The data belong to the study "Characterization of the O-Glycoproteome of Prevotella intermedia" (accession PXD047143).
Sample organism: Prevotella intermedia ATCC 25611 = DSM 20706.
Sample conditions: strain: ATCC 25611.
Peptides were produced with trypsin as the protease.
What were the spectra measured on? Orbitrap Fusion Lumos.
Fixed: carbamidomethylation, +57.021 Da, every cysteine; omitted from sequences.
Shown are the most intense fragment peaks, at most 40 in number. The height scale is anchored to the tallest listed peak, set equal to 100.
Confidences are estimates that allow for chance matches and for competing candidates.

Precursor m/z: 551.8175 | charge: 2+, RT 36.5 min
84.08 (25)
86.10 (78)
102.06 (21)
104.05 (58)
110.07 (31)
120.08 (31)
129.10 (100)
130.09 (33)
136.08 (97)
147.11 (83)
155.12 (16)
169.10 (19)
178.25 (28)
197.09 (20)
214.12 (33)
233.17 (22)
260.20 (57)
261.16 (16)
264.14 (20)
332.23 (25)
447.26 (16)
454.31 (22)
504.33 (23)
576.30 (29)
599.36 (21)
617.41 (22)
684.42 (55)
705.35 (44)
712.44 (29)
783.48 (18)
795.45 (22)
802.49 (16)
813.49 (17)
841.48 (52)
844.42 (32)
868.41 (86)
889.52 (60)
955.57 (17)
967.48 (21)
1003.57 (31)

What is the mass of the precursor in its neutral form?
1101.620 Da = 2 × (m/z − 1.00728).

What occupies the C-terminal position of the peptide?
Lysine [K].

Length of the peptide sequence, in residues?
Peptide length = 10 residues.

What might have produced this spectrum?
#1 VNSNAIMIIK: high, 99%

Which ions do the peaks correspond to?
129.10 = y1-H2O | 147.11 = y1 | 86.10 = imm. L/I | 889.52 = y8 | 104.05 = imm. M | 260.20 = y2 | 214.12 = b2 | 130.09 = y1-NH3 | 1003.57 = y9 | 84.08 = imm. K-NH3 | 504.33 = y4 | 617.41 = y5 | 197.09 = b2-NH3 | 802.49 = y7

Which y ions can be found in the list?
y1, y2, y4, y5, y7, y8 and y9.

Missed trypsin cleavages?
The peptide contains none.

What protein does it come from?
UDP-glucose 6-dehydrogenase (CTI18_09370, A0A2G8IDA7), residues 111 to 120; number of other genes with the same peptide: 11.